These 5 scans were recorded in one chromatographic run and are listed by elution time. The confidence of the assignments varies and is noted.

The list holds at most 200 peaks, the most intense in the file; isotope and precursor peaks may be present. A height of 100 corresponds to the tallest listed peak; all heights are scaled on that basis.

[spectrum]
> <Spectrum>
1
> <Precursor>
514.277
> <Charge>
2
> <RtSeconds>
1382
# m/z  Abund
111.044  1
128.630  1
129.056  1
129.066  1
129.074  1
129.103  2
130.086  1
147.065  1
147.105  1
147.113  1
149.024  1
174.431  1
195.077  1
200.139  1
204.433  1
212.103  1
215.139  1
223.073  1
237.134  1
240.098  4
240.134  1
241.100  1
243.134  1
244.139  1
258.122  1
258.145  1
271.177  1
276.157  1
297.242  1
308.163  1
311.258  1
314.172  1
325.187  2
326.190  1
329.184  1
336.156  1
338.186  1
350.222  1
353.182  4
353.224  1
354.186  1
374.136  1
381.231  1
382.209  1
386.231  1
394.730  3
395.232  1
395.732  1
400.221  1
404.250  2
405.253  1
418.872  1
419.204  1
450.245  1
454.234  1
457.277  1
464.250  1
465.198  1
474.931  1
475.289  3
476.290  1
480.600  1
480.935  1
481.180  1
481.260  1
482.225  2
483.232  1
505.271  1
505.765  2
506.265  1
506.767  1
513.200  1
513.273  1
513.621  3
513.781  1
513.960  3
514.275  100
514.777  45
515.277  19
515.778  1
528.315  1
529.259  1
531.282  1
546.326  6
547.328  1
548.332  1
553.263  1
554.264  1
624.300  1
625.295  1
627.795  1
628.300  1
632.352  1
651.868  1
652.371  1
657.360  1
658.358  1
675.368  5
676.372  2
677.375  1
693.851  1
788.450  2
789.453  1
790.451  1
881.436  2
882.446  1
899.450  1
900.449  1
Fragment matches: y1 +K at 147.113, y2 +E at 276.157, y3 +K at 404.250, y4 +A at 475.289, y5 +A at 546.326, y6 +E at 675.368, y6^2 at 338.186, y7 +L at 788.450, y7^2 at 394.730, b2 +(pyro)-QQ at 240.098, b3 +L at 353.182, b4 +E at 482.225, b5 +A at 553.263, b6 +A at 624.300, b8 +KE at 881.436, y1-H2O at 129.103, y1-NH3 at 130.086, y2-H2O at 258.145, y4-H2O at 457.277, y5-H2O at 528.315, y6-H2O at 657.360, y6-H2O^2 at 329.184, y8-NH3^2 at 450.245, b2-NH3 at 223.073, b3-NH3 at 336.156, b4-NH3 at 465.198, a2 at 212.103, a3 at 325.187, a4 at 454.234, prec-H2O^2 at 505.271, prec-NH3^2 at 505.765, prec^2 at 514.275, int AK at 200.139, int LE-CO at 215.139, int LE at 243.134, int AAK at 271.177, int LEA at 314.172, int EAAK at 400.221, b2 M+1 at 241.100, int LE M+1 at 244.139, a3 M+1 at 326.190, b3 M+1 at 354.186, y7^2 M+1 at 395.232, y7^2 M+2 at 395.732, y3 M+1 at 405.253, y4 M+1 at 476.290, b4 M+1 at 483.232, prec-NH3^2 M+1 at 506.265, prec-NH3^2 M+2 at 506.767, prec^2 M+1 at 514.777, prec^2 M+2 at 515.277, prec^2 M+3 at 515.778, y5 M+1 at 547.328, y5 M+2 at 548.332, b5 M+1 at 554.264, y6-H2O M+1 at 658.358, y6 M+1 at 676.372, y6 M+2 at 677.375, y7 M+1 at 789.453, y7 M+2 at 790.451, b8 M+1 at 882.446
Possible peptides:
- (pyro)-QQLEAAKEK | 0.99
Mods: cyclisation to pyroglutamate on the N-terminus | Molecular formula: C44H74N12O16 | Calculated monoisotopic mass: 1026.5346 Da | From protein: Ankyrin repeat and MYND domain-containing protein 2 (ANKMY2, Q8IV38) | Stretches of unproven order: Q1-Q2

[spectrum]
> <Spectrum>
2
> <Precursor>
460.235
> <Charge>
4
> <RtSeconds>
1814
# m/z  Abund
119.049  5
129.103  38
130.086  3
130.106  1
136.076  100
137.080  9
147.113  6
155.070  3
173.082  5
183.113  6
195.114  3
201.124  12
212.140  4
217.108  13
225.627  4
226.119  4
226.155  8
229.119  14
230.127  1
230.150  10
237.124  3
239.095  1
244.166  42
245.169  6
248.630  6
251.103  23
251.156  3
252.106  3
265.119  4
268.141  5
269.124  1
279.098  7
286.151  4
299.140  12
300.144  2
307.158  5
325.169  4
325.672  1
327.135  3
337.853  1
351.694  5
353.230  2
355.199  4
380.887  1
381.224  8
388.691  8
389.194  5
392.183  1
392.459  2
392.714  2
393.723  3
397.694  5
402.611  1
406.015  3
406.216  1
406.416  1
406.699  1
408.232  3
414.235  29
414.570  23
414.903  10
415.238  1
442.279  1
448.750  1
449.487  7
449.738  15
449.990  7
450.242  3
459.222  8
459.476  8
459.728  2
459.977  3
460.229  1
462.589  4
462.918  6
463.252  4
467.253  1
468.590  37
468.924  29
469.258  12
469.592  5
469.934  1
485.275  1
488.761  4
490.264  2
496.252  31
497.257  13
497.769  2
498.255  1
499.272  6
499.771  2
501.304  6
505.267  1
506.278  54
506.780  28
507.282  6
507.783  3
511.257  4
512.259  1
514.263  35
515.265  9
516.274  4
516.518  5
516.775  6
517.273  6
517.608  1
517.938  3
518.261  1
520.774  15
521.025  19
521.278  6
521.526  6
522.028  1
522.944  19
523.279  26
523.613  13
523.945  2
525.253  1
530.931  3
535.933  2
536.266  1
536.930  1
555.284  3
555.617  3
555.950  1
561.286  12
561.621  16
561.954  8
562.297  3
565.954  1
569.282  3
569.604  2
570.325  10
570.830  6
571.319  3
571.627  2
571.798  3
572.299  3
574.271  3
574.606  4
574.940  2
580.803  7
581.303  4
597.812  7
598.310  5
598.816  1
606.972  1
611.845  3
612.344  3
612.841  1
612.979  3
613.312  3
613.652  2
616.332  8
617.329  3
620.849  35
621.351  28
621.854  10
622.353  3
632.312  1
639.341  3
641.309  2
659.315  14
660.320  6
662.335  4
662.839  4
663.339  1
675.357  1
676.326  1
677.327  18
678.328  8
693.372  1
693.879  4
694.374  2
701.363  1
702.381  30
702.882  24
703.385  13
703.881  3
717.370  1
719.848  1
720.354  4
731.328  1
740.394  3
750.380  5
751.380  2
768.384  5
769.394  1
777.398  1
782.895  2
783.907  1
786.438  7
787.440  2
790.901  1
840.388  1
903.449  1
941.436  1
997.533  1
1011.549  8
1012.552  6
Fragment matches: y1 +K at 147.113, y2 +P at 244.166, y4 +KE at 501.304, y4^2 at 251.156, y5 +D at 616.332, y7 +GL at 786.438, y7^2 at 393.723, y9 +PQ at 1011.549, y9^2 at 506.278, y9^3 at 337.853, y10^2 +K at 570.325, y11^2 +T at 620.849, y11^3 at 414.235, y12^2 +Y at 702.381, y12^3 at 468.590, y12^4 at 351.694, y13^3 +Y at 522.944, y13^4 at 392.459, y14^3 +D at 561.286, y1-NH3 at 130.086, y2-H2O at 226.155, y3-H2O at 355.199, y8-H2O^2 at 448.750, y9-NH3^2 at 497.769, y11-H2O^2 at 611.845, y12-H2O^2 at 693.372, a1 at 129.103, int LD-CO at 201.124, int TK-H2O at 212.140, int PQ at 226.119, int LD at 229.119, int TK at 230.150, int YT-CO at 237.124, int DY-CO at 251.103, int YT at 265.119, int DY at 279.098, int YY-CO at 299.140, int YY at 327.135, int YTKP at 490.264, Y immonium at 136.076, a1 M+1 at 130.106, Y immonium M+1 at 137.080, y2 M+1 at 245.169, int DY-CO M+1 at 252.106, int YY-CO M+1 at 300.144, y13^4 M+1 at 392.714, y11^3 M+1 at 414.570, y11^3 M+2 at 414.903, y11^3 M+3 at 415.238, y12^3 M+1 at 468.924, y12^3 M+2 at 469.258, y12^3 M+3 at 469.592, y9^2 M+1 at 506.780, y9^2 M+2 at 507.282, y9^2 M+3 at 507.783, y13^3 M+1 at 523.279, y13^3 M+2 at 523.613, y13^3 M+3 at 523.945, y14^3 M+1 at 561.621, y14^3 M+2 at 561.954, y10^2 M+1 at 570.830, y11-H2O^2 M+1 at 612.344, y11-H2O^2 M+2 at 612.841, y5 M+1 at 617.329, y11^2 M+1 at 621.351, y11^2 M+2 at 621.854, y11^2 M+3 at 622.353, y12^2 M+1 at 702.882, y12^2 M+2 at 703.385, y12^2 M+3 at 703.881, y7 M+1 at 787.440, y9 M+1 at 1012.552
Possible peptides:
- (carb)-LDYYTKPQGLDKEPK | 0.90
Mods: carbamylation on the N-terminus | Molecular formula: C83H128N20O27 | Calculated monoisotopic mass: 1836.9258 Da | From protein: Ankyrin repeat and MYND domain-containing protein 2 (ANKMY2, Q8IV38) | Stretches of unproven order: P7-Q8, G9-L10, K12-E13

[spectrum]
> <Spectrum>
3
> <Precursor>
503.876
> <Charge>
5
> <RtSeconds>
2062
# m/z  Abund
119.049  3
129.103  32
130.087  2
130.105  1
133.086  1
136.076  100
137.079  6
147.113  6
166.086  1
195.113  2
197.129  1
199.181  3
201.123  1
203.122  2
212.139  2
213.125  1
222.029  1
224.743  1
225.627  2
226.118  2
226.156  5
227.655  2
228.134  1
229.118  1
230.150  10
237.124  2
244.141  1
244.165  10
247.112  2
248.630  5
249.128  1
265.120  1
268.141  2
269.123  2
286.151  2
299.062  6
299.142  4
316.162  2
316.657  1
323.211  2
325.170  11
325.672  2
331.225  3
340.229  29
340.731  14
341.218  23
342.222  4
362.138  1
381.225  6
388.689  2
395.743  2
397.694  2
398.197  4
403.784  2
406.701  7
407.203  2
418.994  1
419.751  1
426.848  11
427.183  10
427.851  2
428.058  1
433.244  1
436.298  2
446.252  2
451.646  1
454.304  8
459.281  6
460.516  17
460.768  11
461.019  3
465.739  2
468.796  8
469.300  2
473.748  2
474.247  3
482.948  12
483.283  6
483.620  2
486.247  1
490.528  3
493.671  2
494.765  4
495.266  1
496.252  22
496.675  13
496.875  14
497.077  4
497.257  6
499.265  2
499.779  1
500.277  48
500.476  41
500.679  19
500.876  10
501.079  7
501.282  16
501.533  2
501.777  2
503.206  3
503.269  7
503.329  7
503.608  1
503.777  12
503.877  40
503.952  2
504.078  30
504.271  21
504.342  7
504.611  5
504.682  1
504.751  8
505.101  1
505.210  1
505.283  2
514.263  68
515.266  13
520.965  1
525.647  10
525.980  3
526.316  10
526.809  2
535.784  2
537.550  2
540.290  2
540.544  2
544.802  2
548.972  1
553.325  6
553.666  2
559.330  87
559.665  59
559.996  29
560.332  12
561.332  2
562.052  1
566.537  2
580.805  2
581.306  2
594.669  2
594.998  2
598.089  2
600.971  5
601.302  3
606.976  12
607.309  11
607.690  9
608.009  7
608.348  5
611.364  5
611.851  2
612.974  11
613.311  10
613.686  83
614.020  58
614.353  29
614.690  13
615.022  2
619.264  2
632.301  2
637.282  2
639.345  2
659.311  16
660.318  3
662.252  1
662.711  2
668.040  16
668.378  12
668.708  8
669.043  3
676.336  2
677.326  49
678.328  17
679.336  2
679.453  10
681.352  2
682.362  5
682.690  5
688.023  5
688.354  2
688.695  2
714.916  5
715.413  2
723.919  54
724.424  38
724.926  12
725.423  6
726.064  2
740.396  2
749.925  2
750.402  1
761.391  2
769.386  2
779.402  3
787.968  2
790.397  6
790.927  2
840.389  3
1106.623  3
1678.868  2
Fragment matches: y1 +K at 147.113, y2 +P at 244.165, y3 +P at 341.218, y4 +L at 454.304, y4^2 at 227.655, y6 +PK at 679.453, y6^2 at 340.229, y8^2 +KE at 468.796, y9^2 +D at 526.316, y11^2 +GL at 611.364, y13^2 +PQ at 723.919, y13^3 at 482.948, y14^2 +K at 787.968, y14^3 at 525.647, y15^3 +T at 559.330, y16^3 +Y at 613.686, y17^3 +Y at 668.040, b2 +ER at 286.151, b4 +LD at 514.263, b5 +Y at 677.326, b6 +Y at 840.389, b11^2 at 676.336, b13^2 +LD at 790.397, b15^3 +KE at 612.974, b17^3 +PK at 688.023, y1-H2O at 129.103, y1-NH3 at 130.087, y2-H2O at 226.156, y3-H2O at 323.211, y7-H2O^2 at 395.743, y13-H2O^2 at 714.916, b2-H2O at 268.141, b2-NH3 at 269.123, b3-H2O at 381.225, b4-H2O at 496.252, b4-H2O^2 at 248.630, b5-H2O at 659.311, prec-H2O^5 at 500.277, prec-NH3^5 at 500.476, prec^5 at 503.877, int PP at 195.113, int LD-CO at 201.123, int TK-H2O at 212.139, int PQ at 226.118, int LD at 229.118, int TK at 230.150, int YT-CO at 237.124, int YT at 265.120, int PQGLDK at 639.345, Y immonium at 136.076, y1-H2O M+1 at 130.105, Y immonium M+1 at 137.079, y6^2 M+1 at 340.731, y3 M+1 at 342.222, y8^2 M+1 at 469.300, y13^3 M+1 at 483.283, y13^3 M+2 at 483.620, prec-NH3^5 M+1 at 500.679, prec-NH3^5 M+2 at 500.876, prec-NH3^5 M+3 at 501.079, prec^5 M+1 at 504.078, b4 M+1 at 515.266, y14^3 M+1 at 525.980, y15^3 M+1 at 559.665, y15^3 M+2 at 559.996, y15^3 M+3 at 560.332, b15^3 M+1 at 613.311, y16^3 M+1 at 614.020, y16^3 M+2 at 614.353, y16^3 M+3 at 614.690, b5-H2O M+1 at 660.318, y17^3 M+1 at 668.378, y17^3 M+2 at 668.708, y17^3 M+3 at 669.043, b5 M+1 at 678.328, b5 M+2 at 679.336, b17^3 M+1 at 688.354, b17^3 M+2 at 688.695, y13-H2O^2 M+1 at 715.413, y13^2 M+1 at 724.424, y13^2 M+2 at 724.926, y13^2 M+3 at 725.423
Possible peptides:
- ERLDYYTKPQGLDKEPKLPPK | 0.99
Mods: none | Molecular formula: C115H183N29O34 | Calculated monoisotopic mass: 2514.3482 Da | From protein: Ankyrin repeat and MYND domain-containing protein 2 (ANKMY2, Q8IV38) | Stretches of unproven order: E1-R2, L3-D4, P9-Q10, K14-E15, P16-K17

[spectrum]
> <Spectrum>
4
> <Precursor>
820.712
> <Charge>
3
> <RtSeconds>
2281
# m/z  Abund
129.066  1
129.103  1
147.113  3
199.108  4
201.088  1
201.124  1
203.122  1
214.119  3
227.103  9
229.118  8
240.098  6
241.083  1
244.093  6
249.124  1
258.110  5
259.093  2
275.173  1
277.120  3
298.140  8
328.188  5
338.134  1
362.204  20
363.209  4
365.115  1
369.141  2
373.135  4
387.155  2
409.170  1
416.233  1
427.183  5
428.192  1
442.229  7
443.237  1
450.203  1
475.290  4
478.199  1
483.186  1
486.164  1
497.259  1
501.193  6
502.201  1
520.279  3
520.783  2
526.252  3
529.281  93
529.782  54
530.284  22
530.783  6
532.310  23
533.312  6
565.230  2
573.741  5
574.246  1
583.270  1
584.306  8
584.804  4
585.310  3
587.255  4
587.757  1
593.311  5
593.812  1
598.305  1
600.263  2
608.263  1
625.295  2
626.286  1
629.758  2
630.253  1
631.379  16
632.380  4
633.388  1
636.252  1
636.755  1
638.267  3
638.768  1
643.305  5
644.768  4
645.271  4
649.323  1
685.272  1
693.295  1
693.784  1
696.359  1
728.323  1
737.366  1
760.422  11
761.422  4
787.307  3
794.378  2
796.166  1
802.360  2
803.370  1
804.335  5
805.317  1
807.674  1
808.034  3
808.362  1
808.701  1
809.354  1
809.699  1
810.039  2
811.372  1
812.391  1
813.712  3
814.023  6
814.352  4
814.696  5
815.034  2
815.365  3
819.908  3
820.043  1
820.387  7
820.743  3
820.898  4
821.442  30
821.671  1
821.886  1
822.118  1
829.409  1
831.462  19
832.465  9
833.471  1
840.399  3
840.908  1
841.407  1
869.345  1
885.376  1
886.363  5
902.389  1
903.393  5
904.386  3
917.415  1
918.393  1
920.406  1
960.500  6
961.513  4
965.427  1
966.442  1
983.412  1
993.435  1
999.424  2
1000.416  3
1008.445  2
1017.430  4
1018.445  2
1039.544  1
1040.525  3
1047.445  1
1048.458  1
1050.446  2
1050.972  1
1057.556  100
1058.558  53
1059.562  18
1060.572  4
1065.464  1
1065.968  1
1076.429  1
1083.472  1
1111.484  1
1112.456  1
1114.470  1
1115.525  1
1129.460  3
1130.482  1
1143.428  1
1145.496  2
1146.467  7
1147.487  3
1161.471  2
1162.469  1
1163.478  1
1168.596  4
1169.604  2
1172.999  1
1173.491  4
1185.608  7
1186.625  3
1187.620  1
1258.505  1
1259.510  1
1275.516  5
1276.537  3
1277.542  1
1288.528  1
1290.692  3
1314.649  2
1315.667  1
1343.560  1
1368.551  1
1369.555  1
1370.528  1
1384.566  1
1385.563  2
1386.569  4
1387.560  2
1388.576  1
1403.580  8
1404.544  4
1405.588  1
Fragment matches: y1 +K at 147.113, y2 +Q at 275.173, y3 +S at 362.204, y4 +I at 475.290, y5 +G at 532.310, y6 +V at 631.379, y7 +E at 760.422, y8 +A at 831.462, y8^2 at 416.233, y9 +E at 960.500, y10 +P at 1057.556, y10^2 at 529.281, y11 +Q at 1185.608, y11^2 at 593.311, y12 +E at 1314.649, y17^2 at 966.442, b2 +LD at 229.118, b3 +V at 328.188, b4 +N at 442.229, b8 at 903.393, b9 +N at 1017.430, b10 +E at 1146.467, b11 +E at 1275.516, b12 +Q at 1403.580, y1-H2O at 129.103, y10-H2O at 1039.544, y10-NH3 at 1040.525, y10-H2O^2 at 520.279, y11-NH3 at 1168.596, y11-H2O^2 at 584.306, y12-NH3^2 at 649.323, b6-H2O at 626.286, b8-H2O at 885.376, b8-NH3 at 886.363, b9-H2O at 999.424, b9-NH3 at 1000.416, b10-NH3 at 1129.460, b11-NH3 at 1258.505, b12-H2O at 1385.563, a2 at 201.124, int PE-CO at 199.108, int EA at 201.088, int VN at 214.119, int PE at 227.103, int EQ-H2O at 240.098, int EE-H2O at 241.083, int NE at 244.093, int EQ at 258.110, int EE at 259.093, int PEA at 298.140, int EEQ-H2O at 369.141, int NEE at 373.135, int EEQ at 387.155, int PEAE at 427.183, int NEEQ at 501.193, int PEAEV at 526.252, int PEAEVG at 583.270, y3 M+1 at 363.209, b4 M+1 at 443.237, int NEEQ M+1 at 502.201, y10-H2O^2 M+1 at 520.783, y10^2 M+1 at 529.782, y10^2 M+2 at 530.284, y10^2 M+3 at 530.783, y5 M+1 at 533.312, y11-H2O^2 M+1 at 584.804, y11-H2O^2 M+2 at 585.310, y11^2 M+1 at 593.812, y6 M+1 at 632.380, y6 M+2 at 633.388, y7 M+1 at 761.422, y8 M+1 at 832.465, y8 M+2 at 833.471, y10 M+1 at 1058.558, y10 M+2 at 1059.562, y10 M+3 at 1060.572, y11-NH3 M+1 at 1169.604, b11-NH3 M+1 at 1259.510
Possible peptides:
- LDVNSN(deam)C(cam)VNEEQPEAEVGISQK | 0.50
- LDVNSNC(cam)VN(deam)EEQPEAEVGISQK | 0.45
The peaks do not settle the modification site.
From protein: Ankyrin repeat and MYND domain-containing protein 2 (ANKMY2, Q8IV38)

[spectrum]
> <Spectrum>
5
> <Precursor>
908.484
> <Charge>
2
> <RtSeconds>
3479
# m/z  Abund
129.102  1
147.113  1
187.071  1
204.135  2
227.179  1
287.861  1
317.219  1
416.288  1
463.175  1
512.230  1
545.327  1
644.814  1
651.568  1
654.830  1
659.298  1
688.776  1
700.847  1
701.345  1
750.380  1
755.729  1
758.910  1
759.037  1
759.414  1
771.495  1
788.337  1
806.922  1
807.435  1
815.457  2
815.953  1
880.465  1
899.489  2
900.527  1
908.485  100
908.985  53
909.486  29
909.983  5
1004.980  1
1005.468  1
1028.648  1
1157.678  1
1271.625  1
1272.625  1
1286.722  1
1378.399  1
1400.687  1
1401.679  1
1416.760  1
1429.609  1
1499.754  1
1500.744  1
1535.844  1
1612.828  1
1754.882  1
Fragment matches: y1 +K at 147.113, y2 +G at 204.135, y3 +I at 317.219, y4 +V at 416.288, y5 +E at 545.327, y7 +LL at 771.495, y8 +E at 900.527, y9 +K at 1028.648, y10 +E at 1157.678, y11 +E at 1286.722, y13^2 +TQ(deam) at 758.910, y14^2 +L at 815.457, b2 +GE at 187.071, b6 at 659.298, b7 +E at 788.337, b11 at 1271.625, b12 +E at 1400.687, b12^2 at 700.847, b13 +V at 1499.754, b13^2 at 750.380, b14 +I at 1612.828, b14^2 at 806.922, y1-H2O at 129.102, b5-H2O at 512.230, prec-H2O^2 at 899.489, prec^2 at 908.485, b12^2 M+1 at 701.345, y13^2 M+1 at 759.414, y14^2 M+1 at 815.953, prec^2 M+1 at 908.985, prec^2 M+2 at 909.486, prec^2 M+3 at 909.983, b11 M+1 at 1272.625, b12 M+1 at 1401.679
Possible peptides:
- GELTQ(deam)EEKELLEVIGK | 0.99
Mods: deamidation on Q5 | Molecular formula: C79H134N18O30 | Calculated monoisotopic mass: 1814.9513 Da | From protein: Ankyrin repeat and MYND domain-containing protein 2 (ANKMY2, Q8IV38) | Stretches of unproven order: G1-E2, T4-Q5

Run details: The origin of the sample is Homo sapiens. Proteolysis: trypsin. Fragmentation by HCD.